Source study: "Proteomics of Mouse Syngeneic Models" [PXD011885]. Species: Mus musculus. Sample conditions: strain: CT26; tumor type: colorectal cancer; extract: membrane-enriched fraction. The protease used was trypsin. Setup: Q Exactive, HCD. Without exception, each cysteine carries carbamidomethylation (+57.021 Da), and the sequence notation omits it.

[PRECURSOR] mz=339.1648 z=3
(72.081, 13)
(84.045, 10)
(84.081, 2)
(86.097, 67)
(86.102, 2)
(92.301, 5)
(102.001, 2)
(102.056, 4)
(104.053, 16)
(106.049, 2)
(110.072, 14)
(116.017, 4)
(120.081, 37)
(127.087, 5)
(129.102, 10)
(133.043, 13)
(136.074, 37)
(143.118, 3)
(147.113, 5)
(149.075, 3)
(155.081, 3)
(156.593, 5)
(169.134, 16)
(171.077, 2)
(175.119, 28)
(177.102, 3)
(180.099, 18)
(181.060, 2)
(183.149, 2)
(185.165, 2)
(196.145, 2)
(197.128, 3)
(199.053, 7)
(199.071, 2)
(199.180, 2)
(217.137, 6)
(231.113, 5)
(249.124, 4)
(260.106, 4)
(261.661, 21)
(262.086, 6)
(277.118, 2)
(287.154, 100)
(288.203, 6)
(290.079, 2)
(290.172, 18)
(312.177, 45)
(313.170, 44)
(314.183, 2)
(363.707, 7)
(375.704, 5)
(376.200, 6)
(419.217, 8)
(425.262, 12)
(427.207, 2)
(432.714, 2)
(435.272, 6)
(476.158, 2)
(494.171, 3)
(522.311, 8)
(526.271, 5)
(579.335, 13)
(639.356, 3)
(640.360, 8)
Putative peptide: CEFGPLHR - 99%
Mods: only the fixed ones | Error: +2.0 ppm | Matched intensity: 48% | Backbone bonds with an ion: 6 of 7 | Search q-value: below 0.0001 | Taxon: Mus musculus | Neutral mass: 1014.473 Da | Order taken from the database: C1-E2
Assignments:
| m/z | ion |
|---|---|
| 175.119 | y1 |
| 312.177 | y2 |
| 156.593 | y2(2+) |
| 425.262 | y3 |
| 522.311 | y4 |
| 261.661 | y4(2+) |
| 579.335 | y5 |
| 290.172 | y5(2+) |
| 363.707 | y6(2+) |
| 290.079 | b2 |
| 494.171 | b4 |
| 419.217 | y7-H2O(2+) |
| 476.158 | b4-H2O |
| 133.043 | a1 |
| 262.086 | a2 |
| 127.087 | GP-CO internal |
| 155.081 | GP internal |
| 249.124 | EF-CO internal |
| 277.118 | EF internal |
| 84.045 | imm. E-H2O |
| 86.097 | imm. L/I |
| 102.056 | imm. E |
| 110.072 | imm. H |
| 120.081 | imm. F |